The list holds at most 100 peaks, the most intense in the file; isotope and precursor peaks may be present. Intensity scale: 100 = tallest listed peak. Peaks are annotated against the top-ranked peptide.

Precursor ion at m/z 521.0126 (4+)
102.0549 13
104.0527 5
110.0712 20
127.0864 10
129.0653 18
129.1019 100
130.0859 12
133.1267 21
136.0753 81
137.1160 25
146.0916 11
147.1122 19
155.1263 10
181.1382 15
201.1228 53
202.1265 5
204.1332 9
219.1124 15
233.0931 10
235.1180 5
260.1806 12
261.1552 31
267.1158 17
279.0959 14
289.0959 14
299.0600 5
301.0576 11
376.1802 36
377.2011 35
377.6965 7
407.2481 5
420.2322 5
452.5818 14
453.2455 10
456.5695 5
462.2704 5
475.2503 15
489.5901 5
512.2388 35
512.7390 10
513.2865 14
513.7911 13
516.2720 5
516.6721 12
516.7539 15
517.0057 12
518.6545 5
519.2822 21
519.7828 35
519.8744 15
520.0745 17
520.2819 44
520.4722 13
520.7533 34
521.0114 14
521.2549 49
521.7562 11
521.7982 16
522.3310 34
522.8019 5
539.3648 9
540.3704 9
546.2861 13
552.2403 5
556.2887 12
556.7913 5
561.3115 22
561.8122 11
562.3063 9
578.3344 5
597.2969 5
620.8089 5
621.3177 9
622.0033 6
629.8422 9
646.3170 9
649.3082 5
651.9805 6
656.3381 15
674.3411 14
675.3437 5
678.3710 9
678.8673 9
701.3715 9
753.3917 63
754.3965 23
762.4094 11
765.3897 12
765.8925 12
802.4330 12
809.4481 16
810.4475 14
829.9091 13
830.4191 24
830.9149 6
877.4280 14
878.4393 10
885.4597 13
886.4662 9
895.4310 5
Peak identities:
| m/z | ion |
|---|---|
| 147.11 | y1 |
| 204.13 | y2 |
| 261.16 | y3 |
| 376.18 | y4 |
| 475.25 | y5 |
| 546.29 | y6 |
| 674.34 | y8 |
| 802.43 | y9 |
| 765.39 | y15 2+ |
| 829.91 | y16 2+ |
| 895.43 | y17 2+ |
| 597.30 | y17 3+ |
| 552.24 | b4 |
| 129.10 | y1-H2O |
| 130.09 | y1-NH3 |
| 656.34 | y8-H2O |
| 516.75 | precursor-NH3 4+ |
| 521.01 | precursor 4+ |
| 102.05 | Imm-E |
| 104.05 | Imm-M |
| 136.08 | Imm-Y |
| 517.01 | precursor-NH3 4+ isotope |
| 675.34 | y8 isotope |
| 765.89 | y15 2+ isotope |
Candidate sequences: {"KYMEENDQLKKGAAVDGGK": "99%"}
Mass error: -2.2 ppm; Intensity explained: 29%; Backbone bonds with an ion: 11 of 18; Organism: Homo sapiens; Measured neutral mass: 2080.021 Da

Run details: This sample is of Homo sapiens origin. Sample details: extract: whole proteome; method: triplex SILAC (light/medium/heavy), basic reversed-phase fractionation, Q Exactive; silac mix: light lenalidomide 1 uM, medium lenalidomide 10 uM, heavy DMSO; fraction: 13. Digestion enzyme: trypsin. These are HCD spectra.